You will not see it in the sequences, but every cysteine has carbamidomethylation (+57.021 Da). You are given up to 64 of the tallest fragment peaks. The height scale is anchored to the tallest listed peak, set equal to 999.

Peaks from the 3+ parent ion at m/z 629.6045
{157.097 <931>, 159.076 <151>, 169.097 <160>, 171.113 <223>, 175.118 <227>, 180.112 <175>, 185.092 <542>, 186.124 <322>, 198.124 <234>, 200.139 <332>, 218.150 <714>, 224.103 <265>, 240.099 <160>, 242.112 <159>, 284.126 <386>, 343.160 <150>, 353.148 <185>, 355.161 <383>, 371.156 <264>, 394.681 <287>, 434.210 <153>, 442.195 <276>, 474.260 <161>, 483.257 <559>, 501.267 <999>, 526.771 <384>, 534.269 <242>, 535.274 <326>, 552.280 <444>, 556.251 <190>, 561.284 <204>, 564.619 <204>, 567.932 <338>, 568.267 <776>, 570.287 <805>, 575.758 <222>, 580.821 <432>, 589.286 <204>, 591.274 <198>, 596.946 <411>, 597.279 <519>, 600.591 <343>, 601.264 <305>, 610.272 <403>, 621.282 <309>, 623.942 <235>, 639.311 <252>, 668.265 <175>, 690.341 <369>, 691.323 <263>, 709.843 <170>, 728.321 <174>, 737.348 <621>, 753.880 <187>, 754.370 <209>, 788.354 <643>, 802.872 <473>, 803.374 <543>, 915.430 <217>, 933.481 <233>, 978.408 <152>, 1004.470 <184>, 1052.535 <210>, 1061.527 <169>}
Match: SPGEAKS[Phospho]PGEAKS[Phospho]PGEAK
Match probability: 0.99
Monoisotopic mass: 1885.7860 Da
Explained intensity: 58%
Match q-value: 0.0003
Measured neutral mass: 1885.792 Da
Order not shown by the fragments: P8-E10, A11-K12, P14-E16, A17-K18
Peak identities: a2 (157.097), b2 (185.092), y2-H2O (200.139), y2 (218.150), b3-H2O (224.103), b3 (242.112), internal-PGE (284.126), a4 (343.160), b4-H2O (353.148), internal-PGEA (355.161), b4 (371.156), y8++ (434.210), b5 (442.195), y5-H2O (483.257), y5 (501.267), y11-H3PO4++ (526.771), b6-H2O (552.280), b12-H3PO4++ (561.284), b6 (570.287), y11++ (575.758), parent-H3PO4+++ (596.946), parent-H3PO4+++ M+1 (597.279), y17+++ (600.591), b12-H2O++ (601.264), b12++ (610.272), b7-H3PO4 (639.311), y6 (668.265), y14-H3PO4++ (709.843), y16-H3PO4++ (802.872), y16-H3PO4++ M+1 (803.374), y11-H3PO4 (1052.535)

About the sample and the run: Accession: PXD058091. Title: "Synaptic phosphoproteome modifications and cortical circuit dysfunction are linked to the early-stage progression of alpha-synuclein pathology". The sample was obtained from Mus musculus. Conditions of this sample: strain: C57; material: sensorimotor cortex homogenate; treatment: monomeric alpha-synuclein (control); time: 3 months post-injection; extract: phosphopeptide enrichment (PolyMAC). Enzyme used for proteolysis: trypsin. Spectra from Orbitrap Fusion Lumos, fragmentation method HCD.